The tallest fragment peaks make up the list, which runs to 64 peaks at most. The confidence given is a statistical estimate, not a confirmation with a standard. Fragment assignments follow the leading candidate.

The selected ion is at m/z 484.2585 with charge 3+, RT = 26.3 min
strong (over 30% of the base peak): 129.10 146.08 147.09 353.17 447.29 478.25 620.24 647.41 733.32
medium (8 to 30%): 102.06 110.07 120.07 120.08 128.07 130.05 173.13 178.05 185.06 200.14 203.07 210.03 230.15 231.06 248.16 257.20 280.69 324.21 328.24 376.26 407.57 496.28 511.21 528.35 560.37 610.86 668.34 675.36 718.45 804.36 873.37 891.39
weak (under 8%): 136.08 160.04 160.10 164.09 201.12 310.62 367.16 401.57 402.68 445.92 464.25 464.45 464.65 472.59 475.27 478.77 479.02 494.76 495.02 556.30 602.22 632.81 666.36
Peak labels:
| m/z | ion |
|---|---|
| 120.07 | y1 |
| 248.16 | y2 |
| 376.26 | y3 |
| 447.29 | y4 |
| 280.69 | y5 2+ |
| 647.41 | y6 |
| 324.21 | y6 2+ |
| 718.45 | y7 |
| 496.28 | y9 2+ |
| 610.86 | y11 2+ |
| 407.57 | y11 3+ |
| 445.92 | y12 3+ |
| 231.06 | b2 |
| 620.24 | b5 |
| 310.62 | b5 2+ |
| 733.32 | b6 |
| 367.16 | b6 2+ |
| 804.36 | b7 |
| 402.68 | b7 2+ |
| 891.39 | b8 |
| 666.36 | b12 2+ |
| 102.06 | y1-H2O |
| 230.15 | y2-H2O |
| 203.07 | a2 |
| 478.25 | precursor-H2O 3+ |
| 173.13 | internal SI-CO |
| 200.14 | internal AK |
| 201.12 | internal SI |
| 257.20 | internal KK |
| 328.24 | internal AKK |
Interpretation: DDTKC[Carbamidomethyl]LASIAKKT
Match confidence: 0.99
PTMs: carbamidomethylation on C5
Formula: C60H107N17O22S
Precursor mass error: +2.7 ppm
Intensity explained: 52%
Bonds covered: 11 of 12
Source protein: Serotransferrin (TF, Q29443)
Species: Bos taurus

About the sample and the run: The material is from Homo sapiens. Peptides analyzed as is, no protease digest. MS used: Orbitrap Exploris 480.